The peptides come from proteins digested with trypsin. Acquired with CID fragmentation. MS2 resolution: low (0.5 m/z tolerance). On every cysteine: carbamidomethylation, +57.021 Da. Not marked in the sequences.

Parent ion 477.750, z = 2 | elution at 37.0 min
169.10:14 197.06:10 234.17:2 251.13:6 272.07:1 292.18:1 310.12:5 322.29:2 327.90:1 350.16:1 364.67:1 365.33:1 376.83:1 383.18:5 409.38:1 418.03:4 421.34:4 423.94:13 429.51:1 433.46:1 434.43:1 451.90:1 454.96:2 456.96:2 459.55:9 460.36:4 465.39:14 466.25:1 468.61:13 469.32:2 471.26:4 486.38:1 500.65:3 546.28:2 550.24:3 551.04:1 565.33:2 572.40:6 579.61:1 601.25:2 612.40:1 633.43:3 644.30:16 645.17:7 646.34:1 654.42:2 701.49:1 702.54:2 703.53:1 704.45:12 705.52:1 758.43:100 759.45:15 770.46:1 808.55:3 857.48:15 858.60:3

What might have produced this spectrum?
PVGEYVYK, 99%

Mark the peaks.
{"758.43": "y6", "759.45": "y6 isotope", "857.48": "y7", "169.10": "a2", "468.61": "prec-H2O 2+", "197.06": "b2", "572.40": "y4", "383.18": "b4", "310.12": "y2", "858.60": "y7 isotope", "808.55": "b7"}

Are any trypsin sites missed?
None.